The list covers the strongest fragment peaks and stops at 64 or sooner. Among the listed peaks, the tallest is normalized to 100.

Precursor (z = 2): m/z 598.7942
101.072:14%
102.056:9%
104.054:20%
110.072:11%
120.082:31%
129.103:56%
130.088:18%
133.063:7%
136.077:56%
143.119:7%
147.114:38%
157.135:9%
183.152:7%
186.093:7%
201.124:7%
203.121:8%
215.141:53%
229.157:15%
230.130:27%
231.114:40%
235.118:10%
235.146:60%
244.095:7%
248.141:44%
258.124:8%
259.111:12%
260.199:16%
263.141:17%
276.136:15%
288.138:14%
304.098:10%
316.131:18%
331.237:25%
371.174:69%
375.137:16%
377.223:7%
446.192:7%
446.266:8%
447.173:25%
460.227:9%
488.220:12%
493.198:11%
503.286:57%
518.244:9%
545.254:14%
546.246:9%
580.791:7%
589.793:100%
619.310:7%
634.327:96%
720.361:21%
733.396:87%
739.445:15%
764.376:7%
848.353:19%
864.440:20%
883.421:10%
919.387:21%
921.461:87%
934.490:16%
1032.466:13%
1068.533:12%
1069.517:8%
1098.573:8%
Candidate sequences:
- QFGMVMGDALK (confidence 90%)
Molecular formula: C52H85N13O15S2; Bond coverage: 10 of 10; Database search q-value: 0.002; Source protein: Uncharacterized protein (SAMN02745219_02499, A0A1M6J456); Neutral mass: 1195.574 Da; Termini: one end was not made by the enzyme; Order not shown by the fragments: none
Annotated peaks:
a(1) 101.072
Imm-M 104.054
Imm-F 120.082
y(1)-H2O 129.103
y(1)-NH3 130.088
y(1) 147.114
int GDA 244.095
a(2) 248.141
b(2)-H2O 258.124
b(2)-NH3 259.111
y(2) 260.199
b(2) 276.136
int GMV 288.138
int MGD 304.098
b(3)-NH3 316.131
y(3) 331.237
int MGDA 375.137
b(4)-H2O 446.192
y(4) 446.266
b(4)-NH3 447.173
y(5) 503.286
b(5)-H2O 545.254
b(5)-NH3 546.246
parent-H2O^2 589.793
y(6) 634.327
y(7) 733.396
b(8)-H2O 848.353
y(8) 864.440
b(9)-H2O 919.387
y(9) 921.461
b(10)-H2O 1032.466
y(10) 1068.533

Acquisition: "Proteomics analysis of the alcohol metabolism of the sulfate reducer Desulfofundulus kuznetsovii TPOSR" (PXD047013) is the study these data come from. Sampled organism(s): Desulfofundulus sp. TPOSR. Sample conditions: strain: TPOSR (DSM 110707); genome: GCF_011393055.1; material: cells; treatment: methanol (20 mM) as electron donor; time: mid-exponential phase. Proteins were cut into peptides with trypsin. Instrument and fragmentation method: Orbitrap Exploris 480, HCD.